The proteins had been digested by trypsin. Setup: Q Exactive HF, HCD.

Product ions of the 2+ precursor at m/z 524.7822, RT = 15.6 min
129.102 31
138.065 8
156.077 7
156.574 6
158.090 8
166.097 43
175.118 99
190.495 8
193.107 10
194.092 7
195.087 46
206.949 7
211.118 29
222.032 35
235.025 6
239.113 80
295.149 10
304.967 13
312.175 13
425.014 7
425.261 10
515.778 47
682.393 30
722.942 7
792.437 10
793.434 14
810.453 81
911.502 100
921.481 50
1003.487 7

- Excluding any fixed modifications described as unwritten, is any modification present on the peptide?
  No, there is none to report.

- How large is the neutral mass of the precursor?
  Subtract 1.00728 from the m/z and multiply the result by 2: 1047.550 Da.

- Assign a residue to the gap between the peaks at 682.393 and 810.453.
  The spacing of 128.060 matches glutamine (Q), whose residue mass is 128.059.

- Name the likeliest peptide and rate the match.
  HTQGSLLHR - 0.99

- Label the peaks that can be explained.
  158.090 → y(1)-NH3
175.118 → y(1)
211.118 → a(2)
239.113 → b(2)
295.149 → y(2)-NH3
312.175 → y(2)
425.261 → y(3)
515.778 → parent-H2O²⁺
682.393 → y(6)
792.437 → y(7)-H2O
793.434 → y(7)-NH3
810.453 → y(7)
911.502 → y(8)

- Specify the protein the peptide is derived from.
  Coronin-7 (Coro7, Q9D2V7), residues 472 to 480.